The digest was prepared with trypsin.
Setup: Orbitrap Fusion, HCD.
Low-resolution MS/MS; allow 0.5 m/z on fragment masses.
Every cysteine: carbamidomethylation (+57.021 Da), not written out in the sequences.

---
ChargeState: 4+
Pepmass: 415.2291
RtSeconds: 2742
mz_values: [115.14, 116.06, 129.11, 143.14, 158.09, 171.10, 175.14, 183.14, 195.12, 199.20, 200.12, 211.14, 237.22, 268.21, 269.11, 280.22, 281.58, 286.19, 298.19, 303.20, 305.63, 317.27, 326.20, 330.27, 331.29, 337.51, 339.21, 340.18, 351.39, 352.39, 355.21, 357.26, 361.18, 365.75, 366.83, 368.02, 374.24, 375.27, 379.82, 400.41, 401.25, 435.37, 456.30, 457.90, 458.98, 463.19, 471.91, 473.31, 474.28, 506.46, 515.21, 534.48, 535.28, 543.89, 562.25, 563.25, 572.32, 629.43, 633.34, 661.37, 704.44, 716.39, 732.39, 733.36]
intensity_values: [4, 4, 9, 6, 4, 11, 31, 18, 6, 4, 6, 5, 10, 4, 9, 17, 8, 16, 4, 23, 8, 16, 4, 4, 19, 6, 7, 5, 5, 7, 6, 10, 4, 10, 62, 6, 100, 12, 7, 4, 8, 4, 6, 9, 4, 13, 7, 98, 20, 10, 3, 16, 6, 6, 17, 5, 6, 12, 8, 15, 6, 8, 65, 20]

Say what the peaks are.
175.14 = y1; 303.20 = y2; 374.24 = y3; 473.31 = y4; 237.22 = y4++; 572.32 = y5; 629.43 = y6; 716.39 = y7; 195.12 = b2; 326.20 = b3; 463.19 = b4; 562.25 = b5; 281.58 = b5++; 661.37 = b6; 331.29 = b6++; 366.83 = b7++; 471.91 = b9++; 543.89 = b11++; 158.09 = y1-NH3; 286.19 = y2-NH3; 456.30 = y4-NH3; 506.46 = b10-H2O++; 298.19 = a3; 732.39 = b7 or y14++; 375.27 = y3 isotope; 474.28 = y4 isotope; 563.25 = b5 isotope

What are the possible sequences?
- GHMHVVAPISGVVAQR	0.99

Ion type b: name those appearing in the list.
b2, b3, b4, b5, b6, b7, b9 and b11.

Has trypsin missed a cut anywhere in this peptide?
Zero.

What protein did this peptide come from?
Efflux RND transporter periplasmic adaptor subunit (N4G62_18110, A0ABU5LW58, Sphingomonas sanguinis), residues 219 to 234.

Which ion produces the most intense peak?
That peak, m/z 374.24, is y3: the last 3 residues (AQR), charge 1+.